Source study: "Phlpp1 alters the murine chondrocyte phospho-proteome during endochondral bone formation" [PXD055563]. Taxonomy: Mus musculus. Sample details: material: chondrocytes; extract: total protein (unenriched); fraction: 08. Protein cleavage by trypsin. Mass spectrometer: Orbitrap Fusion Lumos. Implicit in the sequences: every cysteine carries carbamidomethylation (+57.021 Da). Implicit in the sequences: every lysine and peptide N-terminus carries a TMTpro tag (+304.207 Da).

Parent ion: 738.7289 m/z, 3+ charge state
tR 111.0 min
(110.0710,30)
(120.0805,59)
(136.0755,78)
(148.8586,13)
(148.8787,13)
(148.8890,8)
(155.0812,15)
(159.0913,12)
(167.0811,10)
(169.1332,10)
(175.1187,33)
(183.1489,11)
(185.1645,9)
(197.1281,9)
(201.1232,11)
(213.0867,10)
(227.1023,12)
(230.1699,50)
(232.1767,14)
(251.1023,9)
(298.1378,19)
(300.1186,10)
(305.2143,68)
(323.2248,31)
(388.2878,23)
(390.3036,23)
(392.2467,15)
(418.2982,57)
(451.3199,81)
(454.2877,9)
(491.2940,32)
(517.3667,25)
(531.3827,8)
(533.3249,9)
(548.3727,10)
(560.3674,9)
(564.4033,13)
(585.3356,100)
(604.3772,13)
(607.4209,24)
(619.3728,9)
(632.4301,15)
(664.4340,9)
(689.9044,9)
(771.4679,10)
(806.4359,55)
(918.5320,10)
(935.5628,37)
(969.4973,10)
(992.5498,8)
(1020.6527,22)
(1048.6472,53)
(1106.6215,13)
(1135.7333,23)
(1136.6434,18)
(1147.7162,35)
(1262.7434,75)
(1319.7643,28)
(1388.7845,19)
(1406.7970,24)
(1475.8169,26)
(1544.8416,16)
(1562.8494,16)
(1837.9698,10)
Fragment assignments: immonium F (120.0805), cleaved tag (305.2143), b(4)-NH3+ (771.4679), b(5)-NH3+ (918.5320), b(5)+ (935.5628), a(6)+ (1020.6527), b(6)+ (1048.6472), b(7)+ (1147.7162), b(8)+ (1262.7434), b(9)+ (1319.7643), b(10)-H2O+ (1388.7845), b(10)+ (1406.7970), b(11)-H2O+ (1475.8169), b(12)-H2O+ (1562.8494)
Possible sequences:
  RDIVFLVDGSSSLGPSNF - 0.85
Chemical formula: C93[13C]7H157N23[15N]2O31
Mass error: -0.2 ppm
Intensity explained: 31%
Cleavages seen: 6 of 17
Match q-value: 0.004
Organism: Mus musculus
Observed mass: 2213.165 Da
Termini: one end was not made by the enzyme